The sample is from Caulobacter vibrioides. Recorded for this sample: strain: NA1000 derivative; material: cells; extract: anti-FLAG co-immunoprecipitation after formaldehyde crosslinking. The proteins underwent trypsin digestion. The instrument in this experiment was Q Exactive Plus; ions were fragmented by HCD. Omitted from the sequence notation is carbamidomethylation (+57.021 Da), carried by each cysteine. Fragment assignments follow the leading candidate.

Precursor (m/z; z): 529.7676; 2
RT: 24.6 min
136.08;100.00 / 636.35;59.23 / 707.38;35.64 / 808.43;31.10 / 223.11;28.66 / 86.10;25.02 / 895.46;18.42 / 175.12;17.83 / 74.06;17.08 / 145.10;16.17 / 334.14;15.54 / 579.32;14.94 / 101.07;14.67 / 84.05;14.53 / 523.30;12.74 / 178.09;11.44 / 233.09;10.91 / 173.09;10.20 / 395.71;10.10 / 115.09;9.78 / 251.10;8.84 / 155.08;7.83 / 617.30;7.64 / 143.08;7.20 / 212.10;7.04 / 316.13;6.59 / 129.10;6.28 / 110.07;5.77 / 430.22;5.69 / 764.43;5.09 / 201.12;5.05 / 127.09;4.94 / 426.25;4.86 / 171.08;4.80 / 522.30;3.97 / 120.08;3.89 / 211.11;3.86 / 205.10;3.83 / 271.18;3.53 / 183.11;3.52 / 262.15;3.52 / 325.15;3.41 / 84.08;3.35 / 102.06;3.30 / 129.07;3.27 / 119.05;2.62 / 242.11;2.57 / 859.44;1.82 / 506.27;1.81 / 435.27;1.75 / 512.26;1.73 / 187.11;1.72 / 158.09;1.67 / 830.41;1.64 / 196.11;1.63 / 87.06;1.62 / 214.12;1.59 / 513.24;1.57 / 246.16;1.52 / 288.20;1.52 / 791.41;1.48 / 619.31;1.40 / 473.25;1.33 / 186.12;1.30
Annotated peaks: [(74.06, "imm T"), (86.10, "imm L/I"), (101.07, "internal-AG-28"), (120.08, "imm F"), (129.07, "internal-AG"), (136.08, "imm Y"), (145.10, "internal-TA-28"), (155.08, "internal-TA-18"), (158.09, "y1-17"), (173.09, "internal-TA"), (175.12, "y1"), (223.11, "a2"), (233.09, "b2-18"), (251.10, "b2"), (271.18, "y2-17"), (288.20, "y2"), (334.14, "b3-18"), (395.71, "y8-18(2+)"), (435.27, "y3"), (522.30, "y4"), (579.32, "y5"), (619.31, "y6-17"), (636.35, "y6"), (707.38, "y7"), (808.43, "y8"), (895.46, "y9")]
Sequence: YSTAGGSFIR
P(correct): 99%
Modified residues: none
Chemical formula: C47H71N13O15
Theoretical neutral mass: 1057.5193 Da
Error: +1.3 ppm
Matched intensity: 73%
Bonds covered: 9 of 9
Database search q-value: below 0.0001
Observed mass: 1057.521 Da
Stretches of unproven order: none